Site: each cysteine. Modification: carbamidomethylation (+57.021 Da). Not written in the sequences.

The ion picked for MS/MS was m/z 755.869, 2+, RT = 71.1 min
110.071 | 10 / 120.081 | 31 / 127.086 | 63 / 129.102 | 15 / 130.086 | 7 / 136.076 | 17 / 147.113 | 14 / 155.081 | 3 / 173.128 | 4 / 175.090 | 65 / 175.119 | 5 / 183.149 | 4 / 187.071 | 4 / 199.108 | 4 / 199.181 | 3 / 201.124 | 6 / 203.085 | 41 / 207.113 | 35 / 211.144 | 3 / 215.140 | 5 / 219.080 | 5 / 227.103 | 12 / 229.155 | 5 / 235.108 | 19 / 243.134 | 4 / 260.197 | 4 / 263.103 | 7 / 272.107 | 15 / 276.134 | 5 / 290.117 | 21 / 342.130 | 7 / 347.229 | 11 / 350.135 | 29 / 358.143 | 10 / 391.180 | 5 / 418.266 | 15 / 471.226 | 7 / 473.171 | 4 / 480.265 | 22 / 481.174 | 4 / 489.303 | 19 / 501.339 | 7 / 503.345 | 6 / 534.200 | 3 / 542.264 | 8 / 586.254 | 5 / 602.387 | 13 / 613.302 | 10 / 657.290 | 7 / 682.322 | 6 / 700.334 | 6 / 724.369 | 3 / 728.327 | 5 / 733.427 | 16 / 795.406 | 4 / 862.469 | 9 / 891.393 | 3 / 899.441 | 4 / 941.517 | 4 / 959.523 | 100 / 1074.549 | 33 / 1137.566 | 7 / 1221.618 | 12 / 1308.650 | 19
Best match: AMSFDPEMLAASIK [99%]
Modifications: none; Chemical formula: C66H107N15O21S2; Bond coverage: 12 of 13; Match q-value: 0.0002; Termini: one end was not made by the enzyme; Stretches of unproven order: A1-M2
Ions assigned: [(959.523, "y9+"), (175.090, "a2+"), (203.085, "b2+"), (207.113, "SF-CO internal"), (1074.549, "y10+"), (120.081, "imm(F)"), (350.135, "SFD internal"), (480.265, "y9++"), (290.117, "b3+"), (235.108, "SF internal"), (489.303, "y5+"), (1308.650, "y12+"), (733.427, "y7+"), (418.266, "y4+"), (129.102, "y1-H2O+"), (272.107, "b3-H2O+"), (147.113, "y1+"), (602.387, "y6+"), (1221.618, "y11+"), (227.103, "PE internal"), (347.229, "y3+"), (358.143, "PEM internal"), (613.302, "PEMLAA internal"), (862.469, "y8+"), (542.264, "PEMLA internal"), (263.103, "FD internal"), (471.226, "PEML internal"), (130.086, "y1-NH3+"), (342.130, "DPE internal"), (201.124, "SI internal"), (219.080, "MS internal"), (481.174, "MSFD internal"), (473.171, "DPEM internal"), (260.197, "y2+"), (941.517, "y9-H2O+"), (199.108, "PE-CO internal"), (173.128, "SI-CO internal"), (534.200, "b5-H2O+")]

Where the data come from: Digestion: trypsin. Instrument: Orbitrap Exploris 480; fragmentation: HCD.